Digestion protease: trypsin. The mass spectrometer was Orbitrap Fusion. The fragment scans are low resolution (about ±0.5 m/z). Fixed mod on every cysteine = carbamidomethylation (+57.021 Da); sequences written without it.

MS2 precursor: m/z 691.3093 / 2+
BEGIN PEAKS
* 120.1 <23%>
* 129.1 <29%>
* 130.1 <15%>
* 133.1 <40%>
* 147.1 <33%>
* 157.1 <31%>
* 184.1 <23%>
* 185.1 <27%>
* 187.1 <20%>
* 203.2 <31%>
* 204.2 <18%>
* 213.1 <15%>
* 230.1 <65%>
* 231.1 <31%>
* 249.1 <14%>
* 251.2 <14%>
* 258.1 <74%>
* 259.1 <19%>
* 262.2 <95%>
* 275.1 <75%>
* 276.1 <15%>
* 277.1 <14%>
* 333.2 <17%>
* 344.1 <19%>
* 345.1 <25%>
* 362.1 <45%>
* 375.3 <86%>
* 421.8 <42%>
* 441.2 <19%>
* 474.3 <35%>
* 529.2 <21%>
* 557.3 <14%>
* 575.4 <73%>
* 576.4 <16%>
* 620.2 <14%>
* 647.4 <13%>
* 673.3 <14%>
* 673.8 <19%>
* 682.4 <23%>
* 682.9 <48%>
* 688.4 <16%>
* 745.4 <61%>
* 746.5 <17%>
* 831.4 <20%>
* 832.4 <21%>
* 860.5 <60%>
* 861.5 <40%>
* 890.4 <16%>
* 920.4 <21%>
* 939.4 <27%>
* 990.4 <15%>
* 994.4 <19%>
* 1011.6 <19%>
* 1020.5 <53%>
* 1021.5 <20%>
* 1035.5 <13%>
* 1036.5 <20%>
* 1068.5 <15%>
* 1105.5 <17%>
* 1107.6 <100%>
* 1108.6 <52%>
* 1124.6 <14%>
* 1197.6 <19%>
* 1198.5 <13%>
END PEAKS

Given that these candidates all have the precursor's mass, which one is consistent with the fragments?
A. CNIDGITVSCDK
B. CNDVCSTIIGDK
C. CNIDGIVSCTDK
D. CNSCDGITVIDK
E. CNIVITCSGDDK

D, i.e. CNSCDGITVIDK.

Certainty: firm
Labelled peaks:
129.1,y1-H2O
133.1,a1
147.1,y1
258.1,b2-NH3
262.2,y2
275.1,b2
344.1,b3-H2O
345.1,b3-NH3
362.1,b3
375.3,y3
474.3,y4
557.3,y5-H2O
575.4,y5
576.4,y5 isotope
620.2,b5-NH3
682.4,precursor-H2O++
688.4,y6
745.4,y7
746.5,y7 isotope
860.5,y8
861.5,y8 isotope
890.4,b8-H2O
990.4,b9-NH3
1020.5,y9
1021.5,y9 isotope
1107.6,y10
1108.6,y10 isotope